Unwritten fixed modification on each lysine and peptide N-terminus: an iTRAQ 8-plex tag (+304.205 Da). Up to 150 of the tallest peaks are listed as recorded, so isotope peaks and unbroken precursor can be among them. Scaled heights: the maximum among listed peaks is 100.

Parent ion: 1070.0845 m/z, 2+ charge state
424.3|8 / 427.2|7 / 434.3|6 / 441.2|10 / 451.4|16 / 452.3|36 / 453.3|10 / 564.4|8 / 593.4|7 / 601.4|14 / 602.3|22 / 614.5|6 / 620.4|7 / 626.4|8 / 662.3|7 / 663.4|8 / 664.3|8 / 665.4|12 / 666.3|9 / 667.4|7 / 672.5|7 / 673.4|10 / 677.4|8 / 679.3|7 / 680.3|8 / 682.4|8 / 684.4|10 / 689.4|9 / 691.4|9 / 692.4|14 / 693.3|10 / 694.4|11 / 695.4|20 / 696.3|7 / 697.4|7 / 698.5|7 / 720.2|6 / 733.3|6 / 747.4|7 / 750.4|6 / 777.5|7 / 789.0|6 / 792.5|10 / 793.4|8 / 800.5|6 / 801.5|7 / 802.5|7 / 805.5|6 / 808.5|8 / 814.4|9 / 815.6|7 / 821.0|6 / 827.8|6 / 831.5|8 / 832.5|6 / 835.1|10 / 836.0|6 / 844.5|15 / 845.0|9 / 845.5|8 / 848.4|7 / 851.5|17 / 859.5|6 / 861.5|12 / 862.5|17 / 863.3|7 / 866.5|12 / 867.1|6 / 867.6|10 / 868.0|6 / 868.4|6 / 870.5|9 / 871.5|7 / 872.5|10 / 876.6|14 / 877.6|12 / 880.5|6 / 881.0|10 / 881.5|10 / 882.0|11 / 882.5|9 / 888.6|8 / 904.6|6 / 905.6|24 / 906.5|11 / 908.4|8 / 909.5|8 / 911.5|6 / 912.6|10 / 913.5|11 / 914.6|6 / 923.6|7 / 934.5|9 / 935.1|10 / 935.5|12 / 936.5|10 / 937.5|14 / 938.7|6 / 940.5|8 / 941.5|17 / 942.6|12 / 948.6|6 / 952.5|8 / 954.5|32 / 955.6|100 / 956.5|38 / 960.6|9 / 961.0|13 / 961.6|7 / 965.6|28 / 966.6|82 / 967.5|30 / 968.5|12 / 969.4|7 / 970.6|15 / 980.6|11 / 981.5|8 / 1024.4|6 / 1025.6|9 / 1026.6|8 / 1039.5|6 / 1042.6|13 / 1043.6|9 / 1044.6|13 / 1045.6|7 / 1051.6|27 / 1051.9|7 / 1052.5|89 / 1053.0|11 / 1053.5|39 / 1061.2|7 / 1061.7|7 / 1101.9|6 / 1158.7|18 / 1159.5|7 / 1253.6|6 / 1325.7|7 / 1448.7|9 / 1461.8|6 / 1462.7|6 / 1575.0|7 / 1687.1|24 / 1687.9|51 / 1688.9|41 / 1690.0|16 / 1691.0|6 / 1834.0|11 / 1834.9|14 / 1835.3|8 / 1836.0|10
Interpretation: FPAASSDN[+0.9840]TEHLIK (0.30)
Observed mass: 2138.154 Da
Peaks accounted for: 451.4: y1+ | 564.4: y2+ | 677.4: y3+ | 814.4: y4+ | 1044.6: y6+ | 1448.7: y10+ | 1687.9: y13+ | 844.5: y13++ | 452.3: b1+ | 620.4: b3+ | 691.4: b4+ | 980.6: b7+ | 1325.7: b10+ | 1462.7: b11+ | 434.3: y1-NH3+ | 602.3: b3-H2O+ | 673.4: b4-H2O+ | 424.3: a1+ | 663.4: a4+ | 750.4: a5+ | 453.3: b1+ iso1 | 981.5: b7+ iso1 | 1045.6: y6+ iso1

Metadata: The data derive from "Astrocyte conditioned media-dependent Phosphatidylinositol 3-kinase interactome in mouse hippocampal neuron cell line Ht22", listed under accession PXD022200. The origin of the sample is Mus musculus. Light formalin crosslinking, p85 PI3K immunoprecipitation, urea denaturation, TCEP/4-vinylpyridine, trypsin digest, iTRAQ 8plex, pooled; C18 pH 2 cleanup plus high-pH RP fractions; 260-min nano-LC C18, Orbitrap Fusion SPS-MS3 reporter quantification. Experimental condition: strain: Ht22; material: cells; extract: PI3K p85 immunoprecipitate; mixed channels: astrocyte conditioned media x3, cell-free media x3, blocking-peptide negative control. Enzymatic digestion was performed using trypsin. Instrument: Orbitrap Fusion; fragmentation: CID. Low-resolution MS/MS; allow 0.5 m/z on fragment masses.